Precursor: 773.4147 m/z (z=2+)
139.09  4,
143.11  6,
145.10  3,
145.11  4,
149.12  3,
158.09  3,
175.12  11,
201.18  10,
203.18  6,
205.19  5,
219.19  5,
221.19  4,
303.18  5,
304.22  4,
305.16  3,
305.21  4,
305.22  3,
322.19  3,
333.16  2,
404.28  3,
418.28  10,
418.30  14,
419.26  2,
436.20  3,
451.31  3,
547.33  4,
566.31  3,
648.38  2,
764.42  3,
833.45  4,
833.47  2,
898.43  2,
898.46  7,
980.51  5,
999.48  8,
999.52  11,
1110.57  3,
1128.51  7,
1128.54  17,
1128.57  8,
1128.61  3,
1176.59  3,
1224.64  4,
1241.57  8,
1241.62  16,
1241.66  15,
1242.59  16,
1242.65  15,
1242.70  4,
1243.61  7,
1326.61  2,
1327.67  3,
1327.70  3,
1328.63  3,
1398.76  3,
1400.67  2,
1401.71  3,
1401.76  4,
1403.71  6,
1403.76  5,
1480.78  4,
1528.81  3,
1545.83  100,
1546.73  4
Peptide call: (itraq8)-LETGQFLMFR
Chance of being right: 99%
Elemental formula: C64[13C]7H112N17[15N]O18S
Calculated mass: 1544.8328 Da
Precursor mass error: -11.6 ppm
Matched intensity: 19%
Protein match: Ubiquitin-activating enzyme E1 C-terminal domain-containing protein (UBA6, A0ABI7XLC8)
Order taken from the database: G4-Q5, L7-M8
Assigned peaks: y1+ +R 175.12; y2+ +F 322.19; y4+ +LM 566.31; y7+ +GQF 898.46; y8+ +T 999.52; y9+ +E 1128.54; b1+ +(itraq8)-L 418.30; b3+ +ET 648.38; b5+ +GQ 833.47; b8+ +FLM 1224.64; y1-NH3+ 158.09; y2-NH3+ 305.16; y3-NH3+ 436.20; parent-H2O++ 764.42

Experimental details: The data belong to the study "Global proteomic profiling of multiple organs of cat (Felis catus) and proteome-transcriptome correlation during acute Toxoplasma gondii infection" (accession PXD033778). Sample source (organism): Felis catus. The sample was digested using trypsin. Note that the instrument was TripleTOF 5600.